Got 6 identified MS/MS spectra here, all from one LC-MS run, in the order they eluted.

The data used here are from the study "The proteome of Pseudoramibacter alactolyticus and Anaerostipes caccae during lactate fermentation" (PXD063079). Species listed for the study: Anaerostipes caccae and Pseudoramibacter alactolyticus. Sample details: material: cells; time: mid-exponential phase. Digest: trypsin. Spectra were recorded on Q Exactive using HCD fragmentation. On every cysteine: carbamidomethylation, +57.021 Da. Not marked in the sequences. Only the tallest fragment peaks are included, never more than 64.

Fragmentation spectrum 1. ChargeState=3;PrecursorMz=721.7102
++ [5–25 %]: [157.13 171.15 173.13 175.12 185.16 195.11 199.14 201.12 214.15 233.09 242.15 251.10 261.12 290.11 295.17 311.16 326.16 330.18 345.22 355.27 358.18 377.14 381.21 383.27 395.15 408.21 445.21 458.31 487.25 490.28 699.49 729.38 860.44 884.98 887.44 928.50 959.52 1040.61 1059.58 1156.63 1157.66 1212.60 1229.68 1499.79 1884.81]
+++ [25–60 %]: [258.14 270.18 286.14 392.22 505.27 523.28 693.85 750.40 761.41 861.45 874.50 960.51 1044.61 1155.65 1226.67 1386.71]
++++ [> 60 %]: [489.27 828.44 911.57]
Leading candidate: GSYSLGVLCADEPDKLIAVR
Confidence: 99%
Runners-up: n/a
Explained intensity: 45% | Backbone bonds with an ion: 13 of 19 | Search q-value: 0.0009
Matched peaks: 175.12 (y1) | 345.22 (y3) | 458.31 (y4) | 699.49 (y6) | 911.57 (y8) | 1040.61 (y9) | 1155.65 (y10) | 1226.67 (y11) | 1386.71 (y12) | 693.85 (y12++) | 1499.79 (y13) | 750.40 (y13++) | 828.44 (y15++) | 884.98 (y16++) | 928.50 (y17++) | 395.15 (b4) | 290.11 (b3-H2O) | 377.14 (b4-H2O) | 258.14 (int(SLG)) | 270.18 (int(LGV)) | 355.27 (int(KLI)) | 383.27 (int(LGVL))

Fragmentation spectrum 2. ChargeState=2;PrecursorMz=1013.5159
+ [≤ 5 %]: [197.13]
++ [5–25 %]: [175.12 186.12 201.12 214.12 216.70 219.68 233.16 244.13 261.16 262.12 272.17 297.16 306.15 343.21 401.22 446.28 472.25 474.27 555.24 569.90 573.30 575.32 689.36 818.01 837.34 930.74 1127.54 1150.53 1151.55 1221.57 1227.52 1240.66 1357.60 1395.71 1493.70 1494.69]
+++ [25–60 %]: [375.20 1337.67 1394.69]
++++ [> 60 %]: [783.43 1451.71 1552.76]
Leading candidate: LFNVTGGPLDGGDPLTEAPR
Confidence: 99%
Runners-up: n/a
Explained intensity: 74% | Backbone bonds with an ion: 13 of 19 | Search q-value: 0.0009
Matched peaks: 175.12 (y1) | 272.17 (y2) | 343.21 (y3) | 472.25 (y4) | 573.30 (y5) | 783.43 (y7) | 1127.54 (y11) | 1337.67 (y13) | 1394.69 (y14) | 1451.71 (y15) | 1552.76 (y16) | 261.16 (b2) | 375.20 (b3) | 474.27 (b4) | 575.32 (b5) | 689.36 (b7) | 233.16 (a2) | 446.28 (a4) | 186.12 (int(NV-CO)) | 201.12 (int(VT)) | 214.12 (int(NV)) | 262.12 (int(FN)) | 555.24 (int(PLDGGD))

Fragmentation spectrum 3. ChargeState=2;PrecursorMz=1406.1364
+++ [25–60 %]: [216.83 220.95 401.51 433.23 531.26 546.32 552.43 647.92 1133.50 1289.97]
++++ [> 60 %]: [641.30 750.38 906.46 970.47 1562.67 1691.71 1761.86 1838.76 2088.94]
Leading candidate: GQGPTFANSLFEDNAEYGYGM(ox)LQGTK
Confidence: 90%
Runners-up: n/a
Explained intensity: 67% | Backbone bonds with an ion: 7 of 25 | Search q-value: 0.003
Matched peaks: 433.23 (y4) | 546.32 (y5) | 750.38 (y7) | 970.47 (y9) | 1562.67 (y14) | 1691.71 (y15) | 1838.76 (y16) | 906.46 (y9-CH4SO) | 2088.94 (y19-CH4SO) | 641.30 (b7-H2O) | 531.26 (int(PTFAN))

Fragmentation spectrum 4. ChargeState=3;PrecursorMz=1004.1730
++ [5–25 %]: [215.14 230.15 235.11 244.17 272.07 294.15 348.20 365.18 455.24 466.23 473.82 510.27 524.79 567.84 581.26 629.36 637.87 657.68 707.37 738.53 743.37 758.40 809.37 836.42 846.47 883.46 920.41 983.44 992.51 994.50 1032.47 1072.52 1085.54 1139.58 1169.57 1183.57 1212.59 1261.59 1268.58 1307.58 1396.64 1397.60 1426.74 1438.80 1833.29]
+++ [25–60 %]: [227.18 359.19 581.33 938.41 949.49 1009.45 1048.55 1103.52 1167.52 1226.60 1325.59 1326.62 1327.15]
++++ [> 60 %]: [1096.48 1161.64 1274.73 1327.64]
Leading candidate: TKEPGALGNPLYEDVVTSFYAEKEQPK
Confidence: 90%
Runners-up: n/a
Explained intensity: 18% | Backbone bonds with an ion: 11 of 26 | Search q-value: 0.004
Matched peaks: 244.17 (y2) | 629.36 (y5) | 758.40 (y6) | 992.51 (y8) | 1139.58 (y9) | 1226.60 (y10) | 1327.64 (y11) | 1426.74 (y12) | 230.15 (b2) | 359.19 (b3) | 743.37 (b14++)

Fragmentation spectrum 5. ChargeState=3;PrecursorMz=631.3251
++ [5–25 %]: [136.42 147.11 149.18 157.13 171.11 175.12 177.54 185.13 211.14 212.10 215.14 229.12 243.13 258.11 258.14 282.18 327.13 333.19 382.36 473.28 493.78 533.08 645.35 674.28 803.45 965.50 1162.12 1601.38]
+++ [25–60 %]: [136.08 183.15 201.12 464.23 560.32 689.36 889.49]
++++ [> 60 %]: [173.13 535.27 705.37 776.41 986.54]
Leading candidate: SIDTSMGLTPLAGLAMGTR
Confidence: 99%
Runners-up: n/a
Explained intensity: 71% | Backbone bonds with an ion: 9 of 18 | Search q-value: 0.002
Matched peaks: 175.12 (y1) | 333.19 (y3) | 464.23 (y4) | 535.27 (y5) | 705.37 (y7) | 776.41 (y8) | 889.49 (y9) | 986.54 (y10) | 493.78 (y10++) | 201.12 (b2) | 674.28 (b7-H2O) | 173.13 (a2) | 157.13 (int(LA-CO)) | 171.11 (int(GL)) | 183.15 (int(PL-CO)) | 185.13 (int(LA)) | 211.14 (int(PL)) | 215.14 (int(LT)) | 229.12 (int(ID)) | 282.18 (int(PLA))

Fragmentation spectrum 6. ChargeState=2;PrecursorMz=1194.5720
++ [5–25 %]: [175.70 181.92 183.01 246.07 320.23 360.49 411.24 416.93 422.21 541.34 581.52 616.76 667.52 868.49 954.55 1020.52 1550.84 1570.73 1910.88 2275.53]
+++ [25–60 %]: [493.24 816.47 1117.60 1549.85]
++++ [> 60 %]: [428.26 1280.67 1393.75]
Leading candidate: GFICDMDGVIYYGNELLPGVR
Confidence: 90%
Runners-up: n/a
Explained intensity: 55% | Backbone bonds with an ion: 7 of 20 | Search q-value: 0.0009
Matched peaks: 428.26 (y4) | 541.34 (y5) | 954.55 (y9) | 1117.60 (y10) | 1280.67 (y11) | 1393.75 (y12) | 1549.85 (y14) | 411.24 (y4-NH3)